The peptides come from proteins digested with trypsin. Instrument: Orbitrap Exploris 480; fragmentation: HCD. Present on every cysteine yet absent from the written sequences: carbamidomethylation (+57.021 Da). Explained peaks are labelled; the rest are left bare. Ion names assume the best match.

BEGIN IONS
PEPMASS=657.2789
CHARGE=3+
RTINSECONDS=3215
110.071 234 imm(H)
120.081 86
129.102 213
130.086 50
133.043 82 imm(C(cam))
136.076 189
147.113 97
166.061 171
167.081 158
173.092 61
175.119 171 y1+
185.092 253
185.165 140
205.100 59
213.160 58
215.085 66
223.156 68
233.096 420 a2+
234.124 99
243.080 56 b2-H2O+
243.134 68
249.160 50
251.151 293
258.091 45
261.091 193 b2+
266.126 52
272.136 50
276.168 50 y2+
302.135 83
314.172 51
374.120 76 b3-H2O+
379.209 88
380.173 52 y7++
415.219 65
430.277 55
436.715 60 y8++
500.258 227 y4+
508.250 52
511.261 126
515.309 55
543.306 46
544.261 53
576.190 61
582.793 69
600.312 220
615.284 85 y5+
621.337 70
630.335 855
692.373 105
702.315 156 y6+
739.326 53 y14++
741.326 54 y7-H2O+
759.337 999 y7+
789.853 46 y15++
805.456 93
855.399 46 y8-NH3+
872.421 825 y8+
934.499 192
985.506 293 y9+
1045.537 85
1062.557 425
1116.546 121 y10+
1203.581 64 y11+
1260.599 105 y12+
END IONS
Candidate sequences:
1. EMMTGCGSMILGSDSHTR - 0.99
Mods: only the fixed ones
Elemental formula: C76H128N24O29S4
Monoisotopic mass: 1968.8162 Da
Mass error: -0.7 ppm
Matched intensity: 46%
Cleavages seen: 14 of 17
Observed mass: 1968.815 Da